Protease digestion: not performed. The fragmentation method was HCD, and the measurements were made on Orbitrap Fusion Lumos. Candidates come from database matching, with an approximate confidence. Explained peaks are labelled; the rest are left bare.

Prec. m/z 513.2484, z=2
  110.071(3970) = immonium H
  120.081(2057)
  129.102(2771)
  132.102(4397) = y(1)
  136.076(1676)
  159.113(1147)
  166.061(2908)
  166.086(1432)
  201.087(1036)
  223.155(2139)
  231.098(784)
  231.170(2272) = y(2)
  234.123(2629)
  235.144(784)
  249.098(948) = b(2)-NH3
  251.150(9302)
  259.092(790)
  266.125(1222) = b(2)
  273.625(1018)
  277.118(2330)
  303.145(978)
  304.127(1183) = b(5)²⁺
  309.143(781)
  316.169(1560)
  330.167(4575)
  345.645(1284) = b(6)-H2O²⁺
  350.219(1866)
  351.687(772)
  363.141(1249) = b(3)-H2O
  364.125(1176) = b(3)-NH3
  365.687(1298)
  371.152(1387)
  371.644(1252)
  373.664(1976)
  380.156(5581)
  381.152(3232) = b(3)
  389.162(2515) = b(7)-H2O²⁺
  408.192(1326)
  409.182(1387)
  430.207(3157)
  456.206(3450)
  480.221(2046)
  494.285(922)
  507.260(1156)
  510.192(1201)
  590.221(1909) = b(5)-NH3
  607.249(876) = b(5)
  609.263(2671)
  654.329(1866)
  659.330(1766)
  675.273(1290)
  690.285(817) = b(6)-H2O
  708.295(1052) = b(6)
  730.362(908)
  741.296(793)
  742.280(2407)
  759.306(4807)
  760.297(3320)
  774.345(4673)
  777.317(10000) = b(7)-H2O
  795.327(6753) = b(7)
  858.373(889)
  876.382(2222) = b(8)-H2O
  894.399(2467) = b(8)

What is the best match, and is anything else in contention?
1. QHDPETSVL | 0.99

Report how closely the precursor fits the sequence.
That is an error of -0.3 ppm, since the calculated m/z is 513.2485.

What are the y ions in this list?
y1 and y2.